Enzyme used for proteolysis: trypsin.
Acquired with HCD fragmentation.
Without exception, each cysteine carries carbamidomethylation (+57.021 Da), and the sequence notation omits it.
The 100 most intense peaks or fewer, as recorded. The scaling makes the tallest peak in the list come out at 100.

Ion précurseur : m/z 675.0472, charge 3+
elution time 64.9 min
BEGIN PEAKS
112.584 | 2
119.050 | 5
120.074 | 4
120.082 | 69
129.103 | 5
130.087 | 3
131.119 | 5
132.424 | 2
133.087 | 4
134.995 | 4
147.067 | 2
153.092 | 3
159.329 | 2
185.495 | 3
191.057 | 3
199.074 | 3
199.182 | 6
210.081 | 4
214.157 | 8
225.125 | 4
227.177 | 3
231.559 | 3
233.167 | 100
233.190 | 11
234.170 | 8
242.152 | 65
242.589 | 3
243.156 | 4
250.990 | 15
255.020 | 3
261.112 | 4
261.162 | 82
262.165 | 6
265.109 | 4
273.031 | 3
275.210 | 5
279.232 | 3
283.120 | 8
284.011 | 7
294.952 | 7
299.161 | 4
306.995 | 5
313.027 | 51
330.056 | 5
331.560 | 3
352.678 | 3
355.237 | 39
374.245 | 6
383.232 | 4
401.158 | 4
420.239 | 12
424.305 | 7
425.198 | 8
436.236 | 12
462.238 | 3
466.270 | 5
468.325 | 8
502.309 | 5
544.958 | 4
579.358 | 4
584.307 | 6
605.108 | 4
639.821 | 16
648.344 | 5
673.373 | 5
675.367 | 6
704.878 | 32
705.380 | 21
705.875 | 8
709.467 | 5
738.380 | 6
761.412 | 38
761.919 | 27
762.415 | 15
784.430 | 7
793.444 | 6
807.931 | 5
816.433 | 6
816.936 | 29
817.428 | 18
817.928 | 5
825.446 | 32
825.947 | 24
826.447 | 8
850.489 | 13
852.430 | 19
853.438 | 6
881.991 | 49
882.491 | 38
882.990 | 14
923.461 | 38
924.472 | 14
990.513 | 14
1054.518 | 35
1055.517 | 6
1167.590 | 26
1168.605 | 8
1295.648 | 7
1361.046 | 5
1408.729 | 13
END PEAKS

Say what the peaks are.
a_2 at 233.167 | b_2 at 261.162 | imm. F at 120.082 | internal IQ at 242.152 | y_15++ at 881.991 | internal LIQ at 355.237 | y_15++ 13C at 882.491 | y_13++ at 761.412 | y_8 at 923.461 | y_9 at 1054.518 | y_14++ at 825.446 | y_12++ at 704.878 | y_14-NH3++ at 816.936 | y_13++ 13C at 761.919 | y_10 at 1167.590 | y_14++ 13C at 825.947 | y_12++ 13C at 705.380 | y_7 at 852.430 | y_11-NH3++ at 639.821 | y_13++ 13C2 at 762.415 | y_15++ 13C2 at 882.990 | y_8 13C at 924.472 | y_9-CH4SO at 990.513 | y_12 at 1408.729 | internal IQ-CO at 214.157 | y_14++ 13C2 at 826.447 | y_12++ 13C2 at 705.875 | a_2 13C at 234.170 | y_11 at 1295.648 | y_7 13C at 853.438 | y_9 13C at 1055.517 | y_6 at 738.380 | internal LI-CO at 199.182 | y_10++ at 584.307 | y_14-CH4SO++ at 793.444 | b_3 at 374.245 | y_14-H2O++ at 816.433 | b_2 13C at 262.165 | y_2 at 275.210 | y_11++ at 648.344 | b_4 at 502.309 | y_1-H2O at 129.103 | internal IQ 13C at 243.156 | y_8++ at 462.238 | internal LI at 227.177 | y_1-NH3 at 130.087

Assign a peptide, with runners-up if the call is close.
FLIQILQLMANSTQM[Oxidation]KK
Estimated confidence: almost certain
Next best: none

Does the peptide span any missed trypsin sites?
1 (after K16).

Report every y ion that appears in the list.
y2, y6, y7, y8, y9, y10, y11, y12, y13, y14 and y15.

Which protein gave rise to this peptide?
N-alpha-acetyltransferase 40 (NAA40, Q86UY6), residues 154 to 170.